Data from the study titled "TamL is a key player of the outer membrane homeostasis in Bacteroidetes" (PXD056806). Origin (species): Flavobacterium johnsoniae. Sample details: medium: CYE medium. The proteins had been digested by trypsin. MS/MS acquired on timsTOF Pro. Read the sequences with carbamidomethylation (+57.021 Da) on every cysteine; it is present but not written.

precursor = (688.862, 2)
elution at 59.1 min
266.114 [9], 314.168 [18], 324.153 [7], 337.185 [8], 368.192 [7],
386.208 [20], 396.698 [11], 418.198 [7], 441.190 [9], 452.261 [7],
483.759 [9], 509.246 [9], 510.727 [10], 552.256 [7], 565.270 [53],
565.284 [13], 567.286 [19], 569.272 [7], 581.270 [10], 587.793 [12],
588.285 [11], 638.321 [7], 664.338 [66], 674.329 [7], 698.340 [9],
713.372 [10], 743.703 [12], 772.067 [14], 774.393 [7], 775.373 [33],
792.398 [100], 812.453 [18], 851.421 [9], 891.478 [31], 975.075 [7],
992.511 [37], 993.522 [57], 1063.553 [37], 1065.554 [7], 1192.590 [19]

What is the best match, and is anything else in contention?
ALEATVQVFENR (firm)

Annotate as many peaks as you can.
418.198 y3 +ENR | 565.270 y4 +F | 664.338 y5 +V | 792.398 y6 +Q | 396.698 y6++ | 891.478 y7 +V | 992.511 y8 +T | 1063.553 y9 +A | 1192.590 y10 +E | 314.168 b3 +ALE | 713.372 b7 | 812.453 b8 +V | 774.393 y6-H2O | 775.373 y6-NH3 | 587.793 y10-H2O++ | 588.285 y10-NH3++